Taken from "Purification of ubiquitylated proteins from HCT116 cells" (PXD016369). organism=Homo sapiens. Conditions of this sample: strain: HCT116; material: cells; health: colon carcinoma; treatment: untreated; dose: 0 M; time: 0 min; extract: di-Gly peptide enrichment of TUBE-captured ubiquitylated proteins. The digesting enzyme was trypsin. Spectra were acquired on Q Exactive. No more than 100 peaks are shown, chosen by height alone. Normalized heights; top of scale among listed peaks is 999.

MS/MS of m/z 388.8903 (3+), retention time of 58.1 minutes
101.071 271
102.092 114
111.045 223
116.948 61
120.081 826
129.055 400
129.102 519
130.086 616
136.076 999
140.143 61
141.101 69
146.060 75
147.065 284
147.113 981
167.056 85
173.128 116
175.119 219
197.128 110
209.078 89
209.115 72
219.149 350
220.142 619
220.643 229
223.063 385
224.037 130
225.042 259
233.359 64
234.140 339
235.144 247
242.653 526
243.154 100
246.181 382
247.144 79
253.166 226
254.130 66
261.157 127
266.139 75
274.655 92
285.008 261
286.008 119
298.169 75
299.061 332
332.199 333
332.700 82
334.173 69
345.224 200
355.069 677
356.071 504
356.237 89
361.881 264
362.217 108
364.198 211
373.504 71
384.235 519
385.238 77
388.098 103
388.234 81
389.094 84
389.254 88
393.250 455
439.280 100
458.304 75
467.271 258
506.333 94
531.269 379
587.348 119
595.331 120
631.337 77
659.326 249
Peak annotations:
ion	m/z
Imm-Q	101.07
Imm-F	120.08
y1-H2O	129.10
y1-NH3	130.09
y1	147.11
y3 2+	197.13
y2	246.18
b2-NH3	253.17
b5 2+	266.14
a4	356.24
b4	384.24
b4 M+1	385.24
y3	393.25
b5-CH4SO	467.27
y4	506.33
b5	531.27
b6-CH4SO	595.33
a6	631.34
b6	659.33
Proposed peptide: LRGGM[Oxidation]QIFVK
Match confidence: near certain, 99%
Close rivals: none close
Mass error: +0.5 ppm
Backbone bonds with an ion: 6 of 9
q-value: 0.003
Precursor neutral mass: 1163.649 Da